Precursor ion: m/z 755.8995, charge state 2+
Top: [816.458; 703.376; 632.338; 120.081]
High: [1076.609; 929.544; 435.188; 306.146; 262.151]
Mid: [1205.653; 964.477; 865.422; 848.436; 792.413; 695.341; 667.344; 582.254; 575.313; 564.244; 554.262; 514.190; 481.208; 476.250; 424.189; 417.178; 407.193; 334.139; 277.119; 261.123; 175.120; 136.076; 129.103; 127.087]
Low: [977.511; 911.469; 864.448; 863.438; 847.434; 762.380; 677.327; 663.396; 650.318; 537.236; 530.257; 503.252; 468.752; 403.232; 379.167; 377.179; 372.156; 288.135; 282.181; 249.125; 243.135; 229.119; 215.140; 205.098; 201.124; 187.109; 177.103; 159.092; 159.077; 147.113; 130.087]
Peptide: TGFEFILAGVVDSR
Conf.: 99%
Not ruled out: n/a
Mods: none | Molecular formula: C69H107N17O21 | Mass error: +1.1 ppm | Explained intensity: 81% | Bond coverage: 12 of 13 | Measured neutral mass: 1509.784 Da | Order not fixed by the main ion series: T1-G2
Peak identities:
* 816.458 = y8
* 703.376 = y7
* 632.338 = y6
* 120.081 = immonium F
* 262.151 = y2
* 929.544 = y9
* 1076.609 = y10
* 435.188 = b4
* 306.146 = b3
* 1205.653 = y11
* 175.120 = y1
* 277.119 = int FE
* 582.254 = b5
* 695.341 = b6
* 424.189 = int FEF
* 417.178 = b4-H2O
* 564.244 = b5-H2O
* 575.313 = y5
* 554.262 = a5
* 407.193 = a4
* 476.250 = y4
* 481.208 = int GFEF
* 667.344 = a6
* 334.139 = int GFE
* 159.077 = b2
* 205.098 = int GF
* 288.135 = b3-H2O
* 249.125 = int FE-CO
* 377.179 = y3
* 677.327 = b6-H2O
* 177.103 = int GF-CO

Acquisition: Sample species: Enterobacter cloacae. Conditions of this sample: strain: ATCC 23355; material: cell lysate; extract: streptavidin enrichment of click-labelled proteins. Protein digestion was performed with trypsin. The mass spectrometer used for acquisition was Q Exactive Plus. These are deconvoluted peaks, so an ion of higher charge, the precursor included, can appear at its 1+ m/z.